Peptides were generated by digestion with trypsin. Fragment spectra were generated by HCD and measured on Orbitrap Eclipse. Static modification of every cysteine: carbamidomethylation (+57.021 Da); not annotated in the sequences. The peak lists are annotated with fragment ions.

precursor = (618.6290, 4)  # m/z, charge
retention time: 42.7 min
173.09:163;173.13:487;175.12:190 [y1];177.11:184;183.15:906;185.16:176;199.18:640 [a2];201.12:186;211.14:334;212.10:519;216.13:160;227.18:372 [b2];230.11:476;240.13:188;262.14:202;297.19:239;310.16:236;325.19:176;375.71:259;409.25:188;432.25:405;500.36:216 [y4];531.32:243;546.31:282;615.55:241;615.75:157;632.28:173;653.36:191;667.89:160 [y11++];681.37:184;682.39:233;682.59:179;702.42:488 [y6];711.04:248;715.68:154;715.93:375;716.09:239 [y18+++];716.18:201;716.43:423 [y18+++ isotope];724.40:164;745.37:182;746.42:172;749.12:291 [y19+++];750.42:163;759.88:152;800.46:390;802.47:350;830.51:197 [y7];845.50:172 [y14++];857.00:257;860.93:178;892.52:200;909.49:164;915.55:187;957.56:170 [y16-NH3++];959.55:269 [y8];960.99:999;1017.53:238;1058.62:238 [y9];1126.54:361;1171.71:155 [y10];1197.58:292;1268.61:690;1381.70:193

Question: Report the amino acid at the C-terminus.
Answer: The residue is arginine (R).

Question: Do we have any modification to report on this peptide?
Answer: No, none to report.

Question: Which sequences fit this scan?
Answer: LLVSKQILNKYLVEKSDLLVR
Confidence: confident
Probably co-isolated: AASLPISLTTHIAAGCYTVHYVK, charge 4, m/z 619.08; its peaks: b3 at 230.11, y3 at 409.25, y4 at 546.31, y6 at 746.42, y7 at 909.49, y9 at 1126.54, y10 at 1197.58, y11 at 1268.61, y12 at 1381.70